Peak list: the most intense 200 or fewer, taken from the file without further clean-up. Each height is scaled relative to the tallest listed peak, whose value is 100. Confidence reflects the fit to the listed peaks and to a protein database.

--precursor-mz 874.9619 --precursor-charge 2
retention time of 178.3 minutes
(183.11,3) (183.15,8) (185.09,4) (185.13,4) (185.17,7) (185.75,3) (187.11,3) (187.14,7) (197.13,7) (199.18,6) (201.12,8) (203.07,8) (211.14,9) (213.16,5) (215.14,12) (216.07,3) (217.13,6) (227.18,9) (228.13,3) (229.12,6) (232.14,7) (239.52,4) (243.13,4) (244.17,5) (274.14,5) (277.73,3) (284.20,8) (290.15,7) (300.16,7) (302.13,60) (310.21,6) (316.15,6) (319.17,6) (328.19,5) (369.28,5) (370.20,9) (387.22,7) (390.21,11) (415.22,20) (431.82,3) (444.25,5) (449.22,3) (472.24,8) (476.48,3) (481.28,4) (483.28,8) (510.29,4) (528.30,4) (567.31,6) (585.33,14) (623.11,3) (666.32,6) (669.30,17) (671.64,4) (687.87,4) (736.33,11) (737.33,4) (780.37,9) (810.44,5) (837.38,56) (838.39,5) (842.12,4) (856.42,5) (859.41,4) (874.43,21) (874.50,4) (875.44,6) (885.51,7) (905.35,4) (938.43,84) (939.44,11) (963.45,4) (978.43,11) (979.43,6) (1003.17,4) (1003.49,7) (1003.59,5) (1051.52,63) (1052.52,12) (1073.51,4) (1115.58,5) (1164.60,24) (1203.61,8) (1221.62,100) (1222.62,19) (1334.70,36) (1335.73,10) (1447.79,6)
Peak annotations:
mz,ion
232.14,y2
319.17,y3
390.21,y4
666.32,y6
780.37,y7
837.38,y8
938.43,y9
1051.52,y10
1164.60,y11
1221.62,y12
1334.70,y13
1447.79,y14
203.07,b2
302.13,b3
415.22,b4
528.30,b5
585.33,b6
1203.61,y12-H2O
510.29,b5-H2O
567.31,b6-H2O
274.14,a3
387.22,a4
185.17,internal VL-CO
187.14,internal LT-CO
197.13,internal LT-H2O
199.18,internal LL-CO
213.16,internal VL
215.14,internal LT
227.18,internal LL
284.20,internal LLG
328.19,internal DVL
838.39,y8 iso1
939.44,y9 iso1
1052.52,y10 iso1
1222.62,y12 iso1
Peptide call: SDVLLGLLTGNFEASGR [99%]
PTMs: none
Theoretical neutral mass: 1747.9105 Da
Mass error: -0.7 ppm
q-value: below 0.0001
Source protein: Hydrolase, haloacid dehalogenase-like family (CT1708, Q8KBS5)
Location: 108-124
Taxon: Chlorobaculum tepidum
Residues the ladder does not order: S1-D2, F12-E13, G16-R17

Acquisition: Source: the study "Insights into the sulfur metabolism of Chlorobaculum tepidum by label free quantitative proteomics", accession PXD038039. Species of origin: Chlorobaculum tepidum TLS. Sample conditions: material: whole cell lysate; time: 40 hours post incubation. The proteins were cleaved with trypsin. How were the ions fragmented? By HCD.